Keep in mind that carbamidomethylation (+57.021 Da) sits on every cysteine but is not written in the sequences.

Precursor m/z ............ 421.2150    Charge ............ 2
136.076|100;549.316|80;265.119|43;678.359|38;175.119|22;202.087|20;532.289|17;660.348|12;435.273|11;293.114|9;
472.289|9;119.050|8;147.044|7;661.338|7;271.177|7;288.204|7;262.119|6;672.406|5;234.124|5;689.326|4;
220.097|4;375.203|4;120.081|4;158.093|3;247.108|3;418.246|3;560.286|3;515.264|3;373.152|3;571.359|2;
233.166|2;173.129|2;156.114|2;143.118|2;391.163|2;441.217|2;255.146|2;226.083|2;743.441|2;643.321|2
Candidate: YENFIR 50% or YENFLR 50%
The sequence fits with Ile and with Leu.
Observed mass: 840.415 Da
Peak labels (top candidate): immonium F 120.081, immonium Y 136.076, y1-NH3 158.093, y1 175.119, int(NF-CO) 234.124, int(NF) 262.119, a2 265.119, y2-NH3 271.177, y2 288.204, b2 293.114, int(ENF-H2O) 373.152, int(NFI) 375.203, int(ENF) 391.163, y3-NH3 418.246, y3 435.273, y4-NH3 532.289, y4 549.316, y5-H2O 660.348, y5-NH3 661.338, y5 678.359

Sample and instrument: The sample was prepared from Homo sapiens. The digesting enzyme was trypsin. MS/MS fragmentation: HCD.